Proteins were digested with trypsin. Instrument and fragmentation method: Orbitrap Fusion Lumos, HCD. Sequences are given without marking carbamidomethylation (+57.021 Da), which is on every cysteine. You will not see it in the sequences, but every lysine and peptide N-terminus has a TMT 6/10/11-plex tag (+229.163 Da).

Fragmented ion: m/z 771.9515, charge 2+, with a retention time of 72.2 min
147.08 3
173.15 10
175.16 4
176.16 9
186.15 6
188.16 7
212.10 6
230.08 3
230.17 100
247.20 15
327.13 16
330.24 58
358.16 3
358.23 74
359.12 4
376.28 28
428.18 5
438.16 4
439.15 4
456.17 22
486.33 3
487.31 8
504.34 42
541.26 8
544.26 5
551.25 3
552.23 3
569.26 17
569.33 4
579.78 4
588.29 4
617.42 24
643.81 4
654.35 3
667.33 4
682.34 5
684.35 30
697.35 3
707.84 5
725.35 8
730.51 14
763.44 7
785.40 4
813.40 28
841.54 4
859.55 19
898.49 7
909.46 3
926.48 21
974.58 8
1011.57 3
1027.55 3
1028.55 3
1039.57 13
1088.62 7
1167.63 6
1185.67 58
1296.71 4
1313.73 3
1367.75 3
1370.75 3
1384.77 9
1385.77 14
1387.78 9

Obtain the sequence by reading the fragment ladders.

At charge 2+, a precursor m/z of 771.9515 gives a neutral mass of 1541.888 Da.

Series: y; read from: C-terminus; start: water plus a proton (19.018):
y1 376.28: +357.26 = K(+229.16)
y2 504.34: +128.06 = Q
y3 617.42: +113.08 = L/I
y4 730.51: +113.09 = L/I
y5 859.55: +129.04 = E
y6 974.58: +115.03 = D
y7 1088.62: +114.04 = N
y8 1185.67: +97.05 = P
From the end of the y ladder to the whole peptide (MH+): 357.23 = Q with the terminal +229.16

With a proton (1.007) as the starting point, the b ladder from the N-terminus reads:
b1 358.23: +357.22 = Q with the terminal +229.16
b3 569.33: +211.10 = a gap (could be N + P, in either order)
b4 684.35: +115.02 = D
b5 813.40: +129.05 = E
b6 926.48: +113.08 = L/I
b7 1039.57: +113.09 = L/I
b8 1167.63: +128.06 = Q
Step from the final b ion to the whole peptide (MH+ - H2O): 357.26 = K(+229.16)

Matched to QPNDELIQK, 1541.882 Da calc. The steps do not tell L from I, so the letters chosen there are not shown by the ladders.

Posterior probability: 99%
Peak labels:
mz,ion
230.17,whole tag
358.23,b1
1185.67,y8
330.24,a1
504.34,y2
684.35,b4
376.28,y1
813.40,b5
617.42,y3
456.17,int. PNDE
926.48,b6
859.55,y5
569.26,int. PNDEL
327.13,int. PND
730.51,y4
1039.57,b7
487.31,y2-NH3
974.58,y6
898.49,a6
763.44,parent-NH3++
1088.62,y7
212.10,int. PN
1167.63,b8
682.34,int. PNDELI
359.12,int. NDE
785.40,a5
841.54,y5-H2O
569.33,b3
667.33,b4-NH3
1011.57,a7
230.08,int. ND
486.33,y2-H2O
358.16,int. DEL
909.46,b6-NH3